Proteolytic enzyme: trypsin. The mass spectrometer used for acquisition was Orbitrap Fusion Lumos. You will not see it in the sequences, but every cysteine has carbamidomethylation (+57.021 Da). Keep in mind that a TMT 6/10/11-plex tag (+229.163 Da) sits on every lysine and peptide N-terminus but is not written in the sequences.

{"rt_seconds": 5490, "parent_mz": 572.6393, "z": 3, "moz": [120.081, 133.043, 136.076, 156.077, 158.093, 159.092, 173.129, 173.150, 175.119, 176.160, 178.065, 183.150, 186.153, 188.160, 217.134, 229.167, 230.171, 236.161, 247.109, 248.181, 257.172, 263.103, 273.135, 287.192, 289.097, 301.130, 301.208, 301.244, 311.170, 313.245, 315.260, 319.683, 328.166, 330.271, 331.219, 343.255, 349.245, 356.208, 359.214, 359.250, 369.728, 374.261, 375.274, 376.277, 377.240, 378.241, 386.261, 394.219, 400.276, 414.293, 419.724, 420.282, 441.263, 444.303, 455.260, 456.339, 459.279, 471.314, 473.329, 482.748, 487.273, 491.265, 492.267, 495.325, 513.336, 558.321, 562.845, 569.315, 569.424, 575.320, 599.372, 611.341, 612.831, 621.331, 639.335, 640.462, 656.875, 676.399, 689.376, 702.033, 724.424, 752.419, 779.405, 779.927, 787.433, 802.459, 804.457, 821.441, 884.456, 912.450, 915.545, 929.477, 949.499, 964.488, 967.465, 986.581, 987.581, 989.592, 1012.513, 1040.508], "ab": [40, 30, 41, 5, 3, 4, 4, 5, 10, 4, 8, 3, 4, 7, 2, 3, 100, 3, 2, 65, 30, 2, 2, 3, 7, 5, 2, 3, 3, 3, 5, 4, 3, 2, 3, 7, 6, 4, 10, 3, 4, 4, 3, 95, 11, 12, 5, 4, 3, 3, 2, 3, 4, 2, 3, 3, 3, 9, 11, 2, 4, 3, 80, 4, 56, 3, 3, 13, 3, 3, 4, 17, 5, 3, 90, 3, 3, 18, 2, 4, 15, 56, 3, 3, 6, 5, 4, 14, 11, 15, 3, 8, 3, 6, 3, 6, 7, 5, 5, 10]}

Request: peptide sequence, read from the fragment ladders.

With a charge of 3+, the precursor at m/z 572.6393 amounts to 1714.896 Da as a neutral molecule.

y ions: C-terminus first, starting mass water plus a proton (19.018):
y1 376.277: +357.259 = K(+229.16)
y2 513.336: +137.059 = H
y3 676.399: +163.063 = Y
y4 804.457: +128.058 = Q
y5 964.488: +160.031 = C(+57.02)
Last y ion to whole peptide (MH+): 751.42 = a gap that this step does not resolve

The b series goes from the N-terminus, and its starting value is a proton (1.007):
b1 377.240: +376.233 = F with the terminal +229.16
b2 492.267: +115.027 = D
b3 639.335: +147.068 = F
b4 752.419: +113.084 = L/I
b5 912.450: +160.031 = C(+57.02)
b6 1040.508: +128.058 = Q
Last b -> MH+ - H2O (whole peptide): 657.38 = a gap that this step does not resolve

Record: peptide FDFLCQYHK, matched; mass 1714.891 Da, calculated. Caveat: nothing in these steps tells L from I.

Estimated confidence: near certain
Ions assigned: 120.081: imm(F), 133.043: imm(C(cam)), 136.076: imm(Y), 230.171: whole tag, 257.172: y2++, 263.103: int. DF, 273.135: int. YH-CO, 289.097: int. CQ, 301.130: int. YH, 349.245: a1+, 359.250: y1-NH3+, 376.277: y1+, 377.240: b1+, 394.219: y4-NH3++, 482.748: y5++, 492.267: b2+, 495.325: y2-H2O+, 513.336: y2+, 611.341: a3+, 612.831: y7++, 639.335: b3+, 676.399: y3+, 724.424: a4+, 752.419: b4+, 787.433: y4-NH3+, 804.457: y4+, 884.456: a5+, 912.450: b5+, 964.488: y5+, 1012.513: a6+, 1040.508: b6+